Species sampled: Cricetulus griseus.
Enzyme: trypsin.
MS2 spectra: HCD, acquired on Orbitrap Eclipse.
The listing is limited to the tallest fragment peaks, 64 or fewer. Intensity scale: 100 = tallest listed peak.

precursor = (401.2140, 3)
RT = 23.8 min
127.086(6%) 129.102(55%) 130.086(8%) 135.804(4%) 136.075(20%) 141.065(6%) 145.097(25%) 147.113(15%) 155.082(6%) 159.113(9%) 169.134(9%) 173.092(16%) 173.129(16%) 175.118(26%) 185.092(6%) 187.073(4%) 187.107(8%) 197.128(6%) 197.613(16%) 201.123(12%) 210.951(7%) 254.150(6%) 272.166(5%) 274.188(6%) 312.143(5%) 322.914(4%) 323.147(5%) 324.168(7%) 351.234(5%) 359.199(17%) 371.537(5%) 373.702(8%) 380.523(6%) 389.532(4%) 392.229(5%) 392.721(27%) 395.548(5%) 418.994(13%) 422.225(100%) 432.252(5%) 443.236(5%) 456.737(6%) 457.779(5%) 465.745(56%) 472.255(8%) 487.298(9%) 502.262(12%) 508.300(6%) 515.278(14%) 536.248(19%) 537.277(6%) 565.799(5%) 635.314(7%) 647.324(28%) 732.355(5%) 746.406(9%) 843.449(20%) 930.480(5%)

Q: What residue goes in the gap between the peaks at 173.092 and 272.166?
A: The observed gap, 99.074, agrees with the residue mass of valine (V), 99.068.

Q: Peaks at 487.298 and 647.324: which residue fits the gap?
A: That is a gap of 160.026, so it matches cysteine (C) with carbamidomethylation (residue mass 160.031).

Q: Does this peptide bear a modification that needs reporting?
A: Modified: yes (carbamidomethylation on C7).

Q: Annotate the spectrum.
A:
* 145.097 = a2
* 155.082 = b2-H2O
* 159.113 = int. VS-CO
* 169.134 = int. PV-CO
* 173.092 = b2
* 173.129 = int. TV-CO
* 175.118 = y1
* 185.092 = int. SP
* 187.107 = int. VS
* 197.128 = int. PV
* 201.123 = int. TV
* 254.150 = b3-H2O
* 272.166 = b3
* 324.168 = y5²⁺
* 359.199 = b4
* 373.702 = y6²⁺
* 395.548 = precursor-NH3³⁺
* 422.225 = b8²⁺
* 456.737 = y8-H2O²⁺
* 465.745 = y8²⁺
* 487.298 = y4
* 515.278 = y9²⁺
* 565.799 = y10²⁺
* 647.324 = y5
* 746.406 = y6
* 843.449 = b8
* 930.480 = y8

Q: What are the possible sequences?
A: ATVSPVC(cam)KPSR
Estimated probability: 99%
Other candidates: nothing close

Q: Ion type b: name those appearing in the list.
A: b2, b3, b4 and b8.